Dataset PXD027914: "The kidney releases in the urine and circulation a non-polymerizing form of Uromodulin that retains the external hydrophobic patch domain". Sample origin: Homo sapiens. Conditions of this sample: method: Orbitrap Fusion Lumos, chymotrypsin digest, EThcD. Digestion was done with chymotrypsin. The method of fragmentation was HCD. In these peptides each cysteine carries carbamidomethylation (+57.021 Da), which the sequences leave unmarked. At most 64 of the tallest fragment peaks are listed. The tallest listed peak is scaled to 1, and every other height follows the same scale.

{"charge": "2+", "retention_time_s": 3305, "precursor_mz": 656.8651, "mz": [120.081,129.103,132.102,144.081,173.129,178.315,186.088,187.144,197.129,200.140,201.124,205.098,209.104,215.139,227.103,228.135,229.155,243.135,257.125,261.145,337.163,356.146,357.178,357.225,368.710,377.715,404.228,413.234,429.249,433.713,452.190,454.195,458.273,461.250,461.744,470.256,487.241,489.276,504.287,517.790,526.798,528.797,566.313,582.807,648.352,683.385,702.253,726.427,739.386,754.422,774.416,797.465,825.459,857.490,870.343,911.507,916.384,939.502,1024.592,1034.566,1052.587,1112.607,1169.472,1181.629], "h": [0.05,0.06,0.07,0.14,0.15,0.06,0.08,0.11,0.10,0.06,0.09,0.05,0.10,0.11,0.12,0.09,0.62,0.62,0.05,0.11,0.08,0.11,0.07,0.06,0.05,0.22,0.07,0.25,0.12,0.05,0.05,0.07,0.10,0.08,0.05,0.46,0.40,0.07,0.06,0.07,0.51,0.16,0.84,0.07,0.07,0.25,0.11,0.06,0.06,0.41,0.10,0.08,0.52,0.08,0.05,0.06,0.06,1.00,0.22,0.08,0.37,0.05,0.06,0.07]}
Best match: TVRTPGAAANLEL
Est. probability: 99%
Also possible: none close
Modified residues: none
Elemental formula: C56H97N17O19
Theoretical neutral mass: 1311.7147 Da
Precursor mass error: +0.7 ppm
Intensity explained: 61%
Bond coverage: 9 of 12
Protein match: Alpha-1B-glycoprotein (A1BG, P04217)
Residues: 445-457
Termini: one end was not made by the enzyme
Residues whose order the peaks leave open: T1-V2, P5-A7
Peaks accounted for: y1 = 132.10, a2 = 173.13, internal AN = 186.09, internal NL-CO = 200.14, b2 = 201.12, internal NL = 228.14, y2-H2O = 243.14, internal AAN = 257.13, y2 = 261.15, internal NLE = 357.18, b3 = 357.23, b8-H2O^2 = 368.71, b8^2 = 377.72, b9-H2O^2 = 404.23, b9^2 = 413.23, b4 = 458.27, b10-H2O^2 = 461.25, b10-NH3^2 = 461.74, b10^2 = 470.26, b11-H2O^2 = 517.79, b11^2 = 526.80, b12-NH3^2 = 582.81, prec-NH3^2 = 648.35, b7 = 683.39, a8 = 726.43, b8 = 754.42, a9 = 797.47, b9 = 825.46, a10 = 911.51, b10 = 939.50, a11 = 1024.59, b11 = 1052.59, y11 = 1112.61, b12 = 1181.63